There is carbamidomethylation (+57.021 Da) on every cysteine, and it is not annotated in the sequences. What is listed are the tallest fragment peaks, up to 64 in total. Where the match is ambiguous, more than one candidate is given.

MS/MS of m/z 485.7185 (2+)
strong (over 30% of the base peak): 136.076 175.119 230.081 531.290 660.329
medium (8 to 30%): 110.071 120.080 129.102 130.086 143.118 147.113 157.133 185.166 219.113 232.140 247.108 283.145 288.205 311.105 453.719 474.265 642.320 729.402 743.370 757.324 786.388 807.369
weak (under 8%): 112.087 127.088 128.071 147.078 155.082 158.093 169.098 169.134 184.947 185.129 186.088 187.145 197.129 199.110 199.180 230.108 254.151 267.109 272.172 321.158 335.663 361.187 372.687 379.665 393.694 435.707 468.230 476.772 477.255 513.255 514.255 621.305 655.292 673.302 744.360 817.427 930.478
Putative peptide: YM(ox)EGIEGR
How sure: 0.99
Monoisotopic mass: 969.4226 Da
Error: -0.1 ppm
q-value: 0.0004
Protein: Aromatic-L-amino-acid decarboxylase (DDC, P20711)
Taxon: Homo sapiens
Matched peaks: imm(R-NH3) = 112.087 | imm(Y) = 136.076 | y1-NH3 = 158.093 | y1 = 175.119 | y2 = 232.140 | b2-CH4SO = 247.108 | b2 = 311.105 | y3 = 361.187 | p-CH4SO^2 = 453.719 | y4 = 474.265 | y5-NH3 = 514.255 | y5 = 531.290 | y6-H2O = 642.320 | y6 = 660.329 | y7-CH4SO = 743.370 | y7 = 807.369

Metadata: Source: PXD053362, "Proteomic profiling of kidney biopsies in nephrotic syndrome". Species sampled: Homo sapiens. Conditions of this sample: material: laser-microdissected kidney biopsy tissue (FFPE); clinical group: idiopathic nephrotic syndrome. Proteins were proteolysed with trypsin. Instrument: Orbitrap Exploris 480; fragmentation: HCD.